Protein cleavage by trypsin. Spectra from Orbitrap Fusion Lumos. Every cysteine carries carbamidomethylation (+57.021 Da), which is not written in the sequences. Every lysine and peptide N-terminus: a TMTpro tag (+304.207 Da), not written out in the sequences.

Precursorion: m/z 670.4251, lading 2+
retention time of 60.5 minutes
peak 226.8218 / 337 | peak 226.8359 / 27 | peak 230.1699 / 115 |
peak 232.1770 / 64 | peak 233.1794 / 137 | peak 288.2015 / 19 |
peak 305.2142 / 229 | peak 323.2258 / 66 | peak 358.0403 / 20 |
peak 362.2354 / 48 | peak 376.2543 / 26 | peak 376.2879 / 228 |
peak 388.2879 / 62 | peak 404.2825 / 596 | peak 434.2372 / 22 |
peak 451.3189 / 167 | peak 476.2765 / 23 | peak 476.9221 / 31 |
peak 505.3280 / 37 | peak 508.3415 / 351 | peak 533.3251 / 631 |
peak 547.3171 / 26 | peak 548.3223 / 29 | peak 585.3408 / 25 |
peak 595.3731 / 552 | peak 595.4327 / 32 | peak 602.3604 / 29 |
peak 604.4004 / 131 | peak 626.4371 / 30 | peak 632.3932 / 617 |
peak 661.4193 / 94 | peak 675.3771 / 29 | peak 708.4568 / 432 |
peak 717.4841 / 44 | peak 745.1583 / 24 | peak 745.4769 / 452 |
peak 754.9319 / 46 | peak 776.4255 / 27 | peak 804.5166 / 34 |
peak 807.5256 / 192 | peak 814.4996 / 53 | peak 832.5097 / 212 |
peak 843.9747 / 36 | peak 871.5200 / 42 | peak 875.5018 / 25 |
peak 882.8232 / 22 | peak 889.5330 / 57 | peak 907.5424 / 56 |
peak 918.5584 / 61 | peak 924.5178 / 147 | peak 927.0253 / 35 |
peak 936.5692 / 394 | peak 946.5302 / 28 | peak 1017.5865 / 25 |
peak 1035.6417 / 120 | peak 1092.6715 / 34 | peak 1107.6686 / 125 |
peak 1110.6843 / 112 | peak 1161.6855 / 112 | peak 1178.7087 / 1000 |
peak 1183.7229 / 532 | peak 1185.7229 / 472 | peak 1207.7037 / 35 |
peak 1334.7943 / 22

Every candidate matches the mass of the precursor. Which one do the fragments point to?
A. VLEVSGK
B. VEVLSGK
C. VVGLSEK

B, VEVLSGK. Totals of matched b and y ions: 8 for A, 12 for B and 4 for C.

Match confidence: confident, 99%
Peak identities: 533.3251 [b2] | 632.3932 [b3] | 404.2825 [b1] | 595.3731 [y3] | 745.4769 [b4] | 708.4568 [y4] | 936.5692 [y6] | 508.3415 [y2] | 305.2142 [whole tag] | 376.2879 [a1] | 832.5097 [b5] | 807.5256 [y5] | 451.3189 [y1] | 604.4004 [a3] | 661.4193 [p-H2O++] | 918.5584 [y6-H2O] | 889.5330 [b6] | 814.4996 [b5-H2O] | 717.4841 [a4] | 871.5200 [b6-H2O] | 505.3280 [a2] | 804.5166 [a5]